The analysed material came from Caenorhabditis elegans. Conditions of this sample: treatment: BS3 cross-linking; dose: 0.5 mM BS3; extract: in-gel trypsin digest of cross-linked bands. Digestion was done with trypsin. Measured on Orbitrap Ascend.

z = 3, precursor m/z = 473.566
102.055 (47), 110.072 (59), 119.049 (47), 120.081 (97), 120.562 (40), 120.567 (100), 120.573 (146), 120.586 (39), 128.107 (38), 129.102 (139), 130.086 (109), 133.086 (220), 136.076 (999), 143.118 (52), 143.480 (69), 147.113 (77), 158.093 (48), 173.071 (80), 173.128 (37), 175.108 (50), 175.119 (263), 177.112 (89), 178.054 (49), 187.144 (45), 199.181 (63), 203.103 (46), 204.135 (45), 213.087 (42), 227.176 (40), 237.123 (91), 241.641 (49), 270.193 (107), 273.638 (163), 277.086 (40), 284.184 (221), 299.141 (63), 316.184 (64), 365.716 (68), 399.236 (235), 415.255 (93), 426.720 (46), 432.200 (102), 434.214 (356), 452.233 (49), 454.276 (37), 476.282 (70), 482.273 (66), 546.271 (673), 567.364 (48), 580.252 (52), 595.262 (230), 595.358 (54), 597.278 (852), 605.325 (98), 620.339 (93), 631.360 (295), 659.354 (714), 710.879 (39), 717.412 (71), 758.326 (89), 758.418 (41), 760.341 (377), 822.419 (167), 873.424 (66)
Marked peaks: y1 +R 175.119, y3 +GW(ox) 434.214, y4 +Y 597.278, y4^2+ 299.141, y5 +Y 760.341, y6 +I 873.424, b2 +RL 270.193, b3 +E 399.236, b4 +M(ox) 546.271, b4^2+ 273.638, b5 +I 659.354, b6 +Y 822.419, y1-NH3 158.093, y4-NH3 580.252, b4-CH4SO 482.273, b5-CH4SO 595.358, b6-CH4SO 758.418, a5 631.360, p-CH4SO^3+ 452.233, int(EM(ox)) 277.086, Imm-E 102.055, Imm-Y 136.076
Proposed sequence: RLEM(ox)IYYGW(ox)R [0.75] / anything else [0.25]
Precursor neutral mass: 1417.676 Da